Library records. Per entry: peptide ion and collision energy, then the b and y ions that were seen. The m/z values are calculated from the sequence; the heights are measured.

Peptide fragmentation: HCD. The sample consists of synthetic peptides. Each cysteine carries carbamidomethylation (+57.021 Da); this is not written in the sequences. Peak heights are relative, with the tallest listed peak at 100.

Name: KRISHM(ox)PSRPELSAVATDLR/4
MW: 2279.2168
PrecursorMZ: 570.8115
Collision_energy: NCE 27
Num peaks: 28
175.119 8 y1
288.161 4 y5²⁺
288.203 100 y2
311.693 15 b5²⁺
337.695 4 y6²⁺
385.211 50 b6²⁺
403.230 12 y3
483.598 8 b12³⁺
504.278 42 y4
512.609 19 b13³⁺
536.288 46 b14³⁺
553.623 8 y15³⁺
555.303 23 b9²⁺
569.310 23 b15³⁺
575.315 81 y5
592.989 12 b16³⁺
622.378 12 b5
665.014 19 b18³⁺
674.383 23 y6
724.893 12 b12²⁺
745.420 8 y7
756.412 85 y14²⁺
768.409 12 b13²⁺
769.414 4 b6
803.928 96 b14²⁺
829.930 12 y15²⁺
853.462 38 b15²⁺
888.981 8 b16²⁺

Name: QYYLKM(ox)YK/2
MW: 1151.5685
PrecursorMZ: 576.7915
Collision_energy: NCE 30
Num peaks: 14
147.113 17 y1
292.129 6 b2
310.176 9 y2
349.699 1 y5²⁺
431.231 7 y6²⁺
455.193 5 b3
457.212 14 y3
512.762 4 y7²⁺
568.277 100 b4
585.307 19 y4
698.391 15 y5
861.454 23 y6
1006.470 4 b7
1024.517 4 y7

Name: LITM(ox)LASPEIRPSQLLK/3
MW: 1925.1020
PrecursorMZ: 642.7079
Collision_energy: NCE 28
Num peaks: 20
147.113 8 y1
187.144 1 y3²⁺
227.175 26 b2
260.197 5 y2
328.223 9 b3
475.258 8 b4
477.808 14 y8²⁺
588.343 5 b5
590.856 17 y10²⁺
634.372 37 y11²⁺
659.380 1 b6
669.891 83 y12²⁺
685.424 1 y6
726.433 85 y13²⁺
799.950 34 y14²⁺
850.474 100 y15²⁺
907.016 6 y16²⁺
1180.705 7 y10
1267.737 3 y11
1338.774 2 y12

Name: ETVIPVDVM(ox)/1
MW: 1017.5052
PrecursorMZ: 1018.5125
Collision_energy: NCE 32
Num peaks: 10
166.053 21 y1
231.098 5 b2
265.122 11 y2
330.166 22 b3
380.149 12 y3
443.250 4 b4
479.217 3 y4
540.303 2 b5
576.270 100 y5
689.354 7 y6

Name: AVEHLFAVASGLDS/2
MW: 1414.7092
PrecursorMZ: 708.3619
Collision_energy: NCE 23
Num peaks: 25
106.050 2 y1
171.113 7 b2
221.077 62 y2
334.161 12 y3
391.182 17 y4
434.240 6 b8²⁺
437.214 4 b4
469.758 18 b9²⁺
478.214 46 y5
513.274 10 b10²⁺
541.785 22 b11²⁺
549.251 69 y6
550.298 10 b5
598.327 21 b12²⁺
648.320 10 y7
655.841 25 b13²⁺
697.367 21 b6
719.357 6 y8
768.404 32 b7
866.425 1 y9
867.472 100 b8
938.509 60 b9
1025.542 19 b10
1082.563 31 b11
1195.647 21 b12

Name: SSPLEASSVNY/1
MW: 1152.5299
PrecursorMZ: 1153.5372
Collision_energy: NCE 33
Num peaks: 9
272.124 21 b3
296.124 41 y2
385.208 33 b4
514.251 55 b5
569.257 11 y5
585.288 100 b6
672.320 29 b7
759.352 20 b8
979.473 22 y9

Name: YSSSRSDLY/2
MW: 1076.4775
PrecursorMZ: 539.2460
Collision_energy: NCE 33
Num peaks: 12
182.081 91 y1
251.103 38 b2
295.165 10 y2
392.167 9 b7²⁺
581.268 4 b5
653.325 4 y5
668.300 1 b6
740.357 14 y6
783.327 79 b7
827.389 100 y7
896.411 35 b8
914.421 95 y8

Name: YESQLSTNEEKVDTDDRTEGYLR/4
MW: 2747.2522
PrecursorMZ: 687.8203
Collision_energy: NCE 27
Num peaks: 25
175.119 1 y1
293.113 33 b2
380.145 4 b3
447.743 2 y7²⁺
505.257 20 y8²⁺
508.204 2 b4
613.294 9 y10²⁺
621.288 2 b5
647.305 2 y16³⁺
670.807 5 y11²⁺
680.987 5 y17³⁺
709.998 34 y18³⁺
720.342 6 y12²⁺
747.693 29 y19³⁺
784.389 6 y13²⁺
790.379 8 y20³⁺
819.389 100 y21³⁺
848.910 3 y14²⁺
862.404 15 y22³⁺
913.432 2 y15²⁺
970.453 3 y16²⁺
1020.977 4 y17²⁺
1056.472 1 b18²⁺
1064.493 8 y18²⁺
1121.035 5 y19²⁺

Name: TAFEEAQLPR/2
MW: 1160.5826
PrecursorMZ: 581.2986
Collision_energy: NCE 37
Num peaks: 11
173.092 62 b2
175.119 67 y1
272.172 84 y2
320.160 5 b3
385.256 30 y3
513.314 42 y4
584.352 65 y5
713.394 100 y6
842.437 88 y7
989.505 100 y8
1060.542 15 y9

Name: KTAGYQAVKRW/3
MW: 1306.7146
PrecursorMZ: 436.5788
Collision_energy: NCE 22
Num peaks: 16
230.150 1 b2
294.684 1 y4²⁺
325.169 3 b6²⁺
330.203 3 y5²⁺
361.198 3 y2
410.222 1 b8²⁺
489.293 6 y3
504.275 8 y8²⁺
521.272 4 b5
539.793 38 y9²⁺
552.320 1 b10²⁺
588.362 5 y4
590.317 100 y10²⁺
649.330 1 b6
659.399 6 y5
720.367 1 b7

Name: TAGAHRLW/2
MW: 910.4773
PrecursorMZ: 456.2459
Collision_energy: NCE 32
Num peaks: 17
173.092 27 b2
205.097 8 y1
230.114 15 b3
297.659 3 b6²⁺
301.151 1 b4
306.174 25 y4²⁺
318.181 2 y2
341.693 8 y5²⁺
354.201 3 b7²⁺
370.204 33 y6²⁺
405.722 30 y7²⁺
474.282 14 y3
594.311 8 b6
611.341 39 y4
682.378 14 y5
739.400 100 y6
810.437 16 y7

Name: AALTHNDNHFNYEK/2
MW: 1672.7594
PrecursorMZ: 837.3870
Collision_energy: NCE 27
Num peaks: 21
256.166 1 b3
276.155 2 y2
357.213 2 b4
439.219 3 y3
553.262 3 y4
618.281 3 b11²⁺
659.284 6 y10²⁺
699.813 3 b12²⁺
700.330 3 y5
709.808 5 y11²⁺
723.342 2 b7
764.334 5 b13²⁺
766.350 3 y12²⁺
837.389 100 y6
951.432 2 y7
1066.459 2 y8
1121.512 2 b10
1180.502 4 y9
1235.555 1 b11
1317.561 3 y10
1418.608 2 y11

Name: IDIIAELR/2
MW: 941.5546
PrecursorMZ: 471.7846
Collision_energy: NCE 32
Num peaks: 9
175.119 18 y1
229.118 49 b2
288.203 18 y2
342.202 20 b3
417.246 13 y3
488.283 100 y4
601.367 99 y5
714.451 66 y6
829.478 66 y7

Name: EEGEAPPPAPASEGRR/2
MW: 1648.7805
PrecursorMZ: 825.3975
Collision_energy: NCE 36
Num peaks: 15
175.119 32 y1
259.092 4 b2
316.114 14 b3
388.242 14 y3
445.157 5 b4
470.752 18 y9²⁺
519.278 67 y10²⁺
567.804 100 y11²⁺
603.323 40 y12²⁺
696.355 35 y14²⁺
772.406 14 y7
843.443 5 y8
940.496 25 y9
1037.549 34 y10
1134.601 25 y11